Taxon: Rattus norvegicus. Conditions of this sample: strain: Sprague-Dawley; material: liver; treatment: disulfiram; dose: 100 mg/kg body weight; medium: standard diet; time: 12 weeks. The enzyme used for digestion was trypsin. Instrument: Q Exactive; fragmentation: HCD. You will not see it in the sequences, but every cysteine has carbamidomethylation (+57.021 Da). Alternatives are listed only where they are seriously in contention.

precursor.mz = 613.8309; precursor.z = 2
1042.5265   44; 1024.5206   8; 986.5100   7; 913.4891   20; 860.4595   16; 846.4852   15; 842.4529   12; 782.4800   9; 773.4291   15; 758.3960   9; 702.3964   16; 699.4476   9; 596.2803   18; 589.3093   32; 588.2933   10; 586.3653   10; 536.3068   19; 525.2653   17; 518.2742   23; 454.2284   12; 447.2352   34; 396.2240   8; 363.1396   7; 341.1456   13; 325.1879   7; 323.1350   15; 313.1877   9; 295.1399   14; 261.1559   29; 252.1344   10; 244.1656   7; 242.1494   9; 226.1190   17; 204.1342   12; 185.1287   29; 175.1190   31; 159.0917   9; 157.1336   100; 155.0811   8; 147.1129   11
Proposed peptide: ALQ[Ammonia-loss]ASALAAWGGK
Confidence: tentative
Fragment assignments: y(1) (147.1129) | a(2) (157.1336) | Imm-W (159.0917) | b(2) (185.1287) | y(2) (204.1342) | y(3) (261.1559) | int Q[Ammonia-loss]ASA (341.1456) | y(4) (447.2352) | b(5) (454.2284) | y(5) (518.2742) | b(6) (525.2653) | y(6) (589.3093) | y(7) (702.3964) | y(8) (773.4291) | y(9)-H2O (842.4529) | y(9) (860.4595) | y(10)-H2O (913.4891) | y(11)-H2O (1024.5206) | y(11) (1042.5265)